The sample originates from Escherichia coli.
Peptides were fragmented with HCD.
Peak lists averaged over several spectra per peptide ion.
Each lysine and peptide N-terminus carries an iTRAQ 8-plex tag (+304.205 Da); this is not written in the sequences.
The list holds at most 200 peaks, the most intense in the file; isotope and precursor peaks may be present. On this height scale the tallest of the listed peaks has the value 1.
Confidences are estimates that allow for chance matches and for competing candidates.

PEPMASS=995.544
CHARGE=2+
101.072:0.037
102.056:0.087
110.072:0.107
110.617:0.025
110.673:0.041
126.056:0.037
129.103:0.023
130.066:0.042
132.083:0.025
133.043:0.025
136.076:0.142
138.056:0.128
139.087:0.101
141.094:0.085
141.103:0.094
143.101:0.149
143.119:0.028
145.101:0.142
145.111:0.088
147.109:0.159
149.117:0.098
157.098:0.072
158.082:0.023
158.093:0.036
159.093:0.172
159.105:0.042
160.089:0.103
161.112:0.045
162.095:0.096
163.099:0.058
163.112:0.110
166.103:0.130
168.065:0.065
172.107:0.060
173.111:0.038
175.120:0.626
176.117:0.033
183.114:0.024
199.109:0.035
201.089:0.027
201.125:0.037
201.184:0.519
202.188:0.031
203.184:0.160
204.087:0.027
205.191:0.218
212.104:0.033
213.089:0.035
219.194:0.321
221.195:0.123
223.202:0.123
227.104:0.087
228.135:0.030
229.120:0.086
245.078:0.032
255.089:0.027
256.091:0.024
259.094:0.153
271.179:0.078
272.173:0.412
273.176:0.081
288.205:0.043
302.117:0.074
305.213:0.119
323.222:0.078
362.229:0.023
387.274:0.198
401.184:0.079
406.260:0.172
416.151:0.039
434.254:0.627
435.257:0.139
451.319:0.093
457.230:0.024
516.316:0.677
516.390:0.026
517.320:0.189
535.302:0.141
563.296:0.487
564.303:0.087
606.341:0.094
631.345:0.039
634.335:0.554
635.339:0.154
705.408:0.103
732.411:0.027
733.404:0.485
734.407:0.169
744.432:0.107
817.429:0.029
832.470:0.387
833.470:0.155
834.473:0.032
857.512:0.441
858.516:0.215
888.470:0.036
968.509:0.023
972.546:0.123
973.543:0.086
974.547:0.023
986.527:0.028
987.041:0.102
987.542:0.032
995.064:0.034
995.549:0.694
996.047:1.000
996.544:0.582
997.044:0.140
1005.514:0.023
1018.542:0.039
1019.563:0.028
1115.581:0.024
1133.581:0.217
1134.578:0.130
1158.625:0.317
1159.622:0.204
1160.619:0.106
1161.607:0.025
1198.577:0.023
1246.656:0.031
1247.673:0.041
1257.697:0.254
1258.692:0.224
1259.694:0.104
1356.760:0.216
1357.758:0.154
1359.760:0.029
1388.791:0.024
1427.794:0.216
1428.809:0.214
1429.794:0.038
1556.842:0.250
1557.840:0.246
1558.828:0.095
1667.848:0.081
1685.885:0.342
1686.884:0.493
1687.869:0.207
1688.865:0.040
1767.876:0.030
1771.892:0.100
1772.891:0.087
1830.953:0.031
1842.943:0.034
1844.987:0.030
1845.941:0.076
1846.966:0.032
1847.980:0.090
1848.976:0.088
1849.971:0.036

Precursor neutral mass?
Neutral mass: 1989.073 Da; formula: (m/z − 1.00728) × 2.

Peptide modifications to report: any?
No reportable modification.

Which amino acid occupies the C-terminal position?
Residue: arginine (R).

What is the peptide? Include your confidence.
  EEAVVWDILDEVIR - 0.99

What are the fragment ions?
y1+ (175.120), y2+ (288.205), y3+ (387.274), y4+ (516.316), y5+ (631.345), y6+ (744.432), y7+ (857.512), y8+ (972.546), y9+ (1158.625), y10+ (1257.697), y11+ (1356.760), y12+ (1427.794), y13+ (1556.842), b1+ (434.254), b2+ (563.296), b3+ (634.335), b4+ (733.404), b5+ (832.470), b6+ (1018.542), b7+ (1133.581), b8+ (1246.656), b9+ (1359.760), y1-NH3+ (158.093), y2-NH3+ (271.179), y12-H2O++ (705.408), b7-H2O+ (1115.581), a1+ (406.260), a2+ (535.302), a3+ (606.341), precursor-H2O++ (986.527), precursor-NH3++ (987.041), precursor++ (995.549), internal-EA (201.089), internal-DI-CO (201.125), internal-DI (229.120), internal-DE (245.078), internal-WD (302.117), internal-VWD (401.184), internal-DILD (457.230), E immonium (102.056), W immonium (159.093), whole tag (305.213), b1+ M+1 (435.257), y4+ M+1 (517.320), b2+ M+1 (564.303), b3+ M+1 (635.339), b4+ M+1 (734.407), b5+ M+1 (833.470), b5+ M+2 (834.473), y7+ M+1 (858.516), y8+ M+1 (973.543), y8+ M+2 (974.547), precursor-NH3++ M+1 (987.542), precursor++ M+1 (996.047), precursor++ M+2 (996.544), precursor++ M+3 (997.044), b7+ M+1 (1134.578), y9+ M+1 (1159.622), y9+ M+2 (1160.619), y9+ M+3 (1161.607), b8+ M+1 (1247.673), y10+ M+1 (1258.692), y10+ M+2 (1259.694), y11+ M+1 (1357.758), y12+ M+1 (1428.809), y12+ M+2 (1429.794), y13+ M+1 (1557.840), y13+ M+2 (1558.828)

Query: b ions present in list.
b1, b2, b3, b4, b5, b6, b7, b8 and b9.

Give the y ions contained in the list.
y1, y2, y3, y4, y5, y6, y7, y8, y9, y10, y11, y12 and y13.

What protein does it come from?
DNA-directed RNA polymerase subunit beta' (rpoC, P0A8T7), residues 404 to 417.